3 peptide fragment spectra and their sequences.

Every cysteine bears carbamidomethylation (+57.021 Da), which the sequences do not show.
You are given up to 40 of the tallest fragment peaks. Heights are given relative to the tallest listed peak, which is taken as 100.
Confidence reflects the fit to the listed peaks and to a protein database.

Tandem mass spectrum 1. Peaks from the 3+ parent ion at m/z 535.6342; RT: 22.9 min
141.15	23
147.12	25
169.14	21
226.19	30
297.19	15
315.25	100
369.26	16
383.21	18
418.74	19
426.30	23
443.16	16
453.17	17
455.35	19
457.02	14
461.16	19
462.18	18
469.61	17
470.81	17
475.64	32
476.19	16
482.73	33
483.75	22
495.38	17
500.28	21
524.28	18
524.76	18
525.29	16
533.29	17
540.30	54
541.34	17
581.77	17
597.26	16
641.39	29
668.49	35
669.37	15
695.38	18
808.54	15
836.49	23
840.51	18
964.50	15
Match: AGSKRPAPAQTPQPAK (0.99)
Modifications: none
Intensity explained: 64%
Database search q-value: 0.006
Protein's organism: Chlamydomonas reinhardtii
Measured neutral mass: 1603.881 Da
Order not fixed by the main ion series: A1-S3, K4-R5, P14-A15
Ion assignments: y3 at 315.25, y5 at 540.30, b7 at 668.49, b10++ at 482.73, y6 at 641.39, y1 at 147.12, y4-NH3 at 426.30, b9 at 836.49, b5 at 500.28, b9++ at 418.74, b11-H2O++ at 524.28, y13++ at 695.38, y8 at 840.51, b8++ at 383.21, b11++ at 533.29, y9++ at 469.61, b12++ at 581.77, y5 isotope at 541.34, b6 at 597.26, y4 at 443.16, y3-H2O at 297.19, b7 isotope at 669.37, b10 at 964.50

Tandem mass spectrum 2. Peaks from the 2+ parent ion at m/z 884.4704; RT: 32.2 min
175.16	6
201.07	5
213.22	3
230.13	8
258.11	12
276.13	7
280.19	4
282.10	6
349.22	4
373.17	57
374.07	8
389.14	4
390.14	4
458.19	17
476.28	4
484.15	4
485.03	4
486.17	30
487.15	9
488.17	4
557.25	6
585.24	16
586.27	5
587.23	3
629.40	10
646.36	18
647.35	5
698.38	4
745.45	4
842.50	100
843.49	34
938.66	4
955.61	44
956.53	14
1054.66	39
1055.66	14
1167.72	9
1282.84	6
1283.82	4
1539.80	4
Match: VEPCDIVLPVPTVSSR (0.99)
Modifications: only the fixed ones
Intensity explained: 70%
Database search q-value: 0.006
Protein's organism: Chlamydomonas reinhardtii
Measured neutral mass: 1766.926 Da
Order not fixed by the main ion series: V1-E2, P3-C4, P11-V13
Ion assignments: y8 at 842.50, y9 at 955.61, y10 at 1054.66, y8 isotope at 843.49, b4 at 486.17, y6 at 646.36, a4 at 458.19, y10 isotope at 1055.66, y9 isotope at 956.53, y6-NH3 at 629.40, b4 isotope at 487.15, y11 at 1167.72, y1 at 175.16, y12 at 1282.84, a2 at 201.07, y6 isotope at 647.35, y9-NH3 at 938.66, y14 at 1539.80, y3 at 349.22, y12 isotope at 1283.82, y7 at 745.45

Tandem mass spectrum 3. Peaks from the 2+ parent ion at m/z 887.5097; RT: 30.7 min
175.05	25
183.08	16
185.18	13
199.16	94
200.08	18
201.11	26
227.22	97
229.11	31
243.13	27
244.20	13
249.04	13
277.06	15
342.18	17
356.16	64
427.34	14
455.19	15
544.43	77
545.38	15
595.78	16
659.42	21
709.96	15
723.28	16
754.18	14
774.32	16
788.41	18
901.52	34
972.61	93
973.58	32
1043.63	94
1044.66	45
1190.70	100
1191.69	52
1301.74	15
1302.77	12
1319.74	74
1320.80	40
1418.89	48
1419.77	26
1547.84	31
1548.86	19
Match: LLEVEFAALEDKKLR (0.99)
Modifications: none
Intensity explained: 83%
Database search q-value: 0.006
Measured neutral mass: 1773.005 Da
Order not fixed by the main ion series: K12-L14
Ion assignments: y10 at 1190.70, b2 at 227.22, a2 at 199.16, y9 at 1043.63, y8 at 972.61, y4 at 544.43, y11 at 1319.74, b3 at 356.16, y10 isotope at 1191.69, y12 at 1418.89, y9 isotope at 1044.66, y11 isotope at 1320.80, y7 at 901.52, y8 isotope at 973.58, y13 at 1547.84, y12 isotope at 1419.77, y1 at 175.05, y5 at 659.42, y13 isotope at 1548.86, y6 at 788.41, y10++ at 595.78, y11-H2O at 1301.74, y4 isotope at 545.38, b4 at 455.19, y12++ at 709.96, a4 at 427.34, y11-H2O isotope at 1302.77

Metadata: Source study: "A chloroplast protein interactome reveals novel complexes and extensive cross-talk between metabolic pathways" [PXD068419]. Taxon: Chlamydomonas reinhardtii. Cryo-ground cells, digitonin solubilization, anti-FLAG magnetic bead pull-down with 3xFLAG peptide elution, short SDS-PAGE, in-gel trypsin digestion; nanoLC C18 30-min gradient, Orbitrap Fusion Lumos DDA positive mode, HCD ion-trap MS2. Conditions of this sample: material: cells; genotype: expressing Venus-3xFLAG-tagged chloroplast protein; treatment: anti-FLAG affinity purification; medium: TP medium, air bubbling, 150 umol photons m-2 s-1 light; extract: FLAG pull-down eluate, in-gel tryptic digest. Cleaved with trypsin. Instrument | Orbitrap Fusion Lumos. The fragment scans are low resolution (about ±0.5 m/z).